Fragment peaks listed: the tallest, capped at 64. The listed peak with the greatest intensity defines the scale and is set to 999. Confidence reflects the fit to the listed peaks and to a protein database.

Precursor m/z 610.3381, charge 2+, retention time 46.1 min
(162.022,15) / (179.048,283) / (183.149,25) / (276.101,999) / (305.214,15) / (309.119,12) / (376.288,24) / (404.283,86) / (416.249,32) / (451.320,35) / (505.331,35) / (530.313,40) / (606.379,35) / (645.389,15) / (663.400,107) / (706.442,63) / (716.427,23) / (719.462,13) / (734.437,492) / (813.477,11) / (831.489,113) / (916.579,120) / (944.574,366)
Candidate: [TMTpro]-VTTGAPIPC[Carbamidomethyl] (prob. 99%)
Modified residues: a TMTpro tag on the N-terminus and carbamidomethylation on C9 | Molecular formula: C47[13C]7H91N11[15N]2O16S | Mass error: +1.1 ppm | Matched intensity: 94% | Protein match: Gephyrin (Gphn, Q8BUV3) | Location: 444-452 | Taxon: Mus musculus | Neutral mass: 1218.662 Da | Order taken from the database: none
Interpreted peaks: 179.048 (y1+ +C[Carbamidomethyl]), 276.101 (y2+ +P), 404.283 (b1+ +[TMTpro]-V), 505.331 (b2+ +T), 606.379 (b3+ +T), 663.400 (b4+ +G), 734.437 (b5+ +A), 831.489 (b6+ +P), 944.574 (b7+ +I), 645.389 (b4-H2O+), 716.427 (b5-H2O+), 813.477 (b6-H2O+), 376.288 (a1+), 706.442 (a5+), 916.579 (a7+), 305.214 (whole tag)

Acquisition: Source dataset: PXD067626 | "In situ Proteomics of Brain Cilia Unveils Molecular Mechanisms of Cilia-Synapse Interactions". The analysed material came from Mus musculus. The sample: extract: streptavidin-enriched biotinylated proteins; fraction: fraction 5. Digested with trypsin. Fragmented by HCD.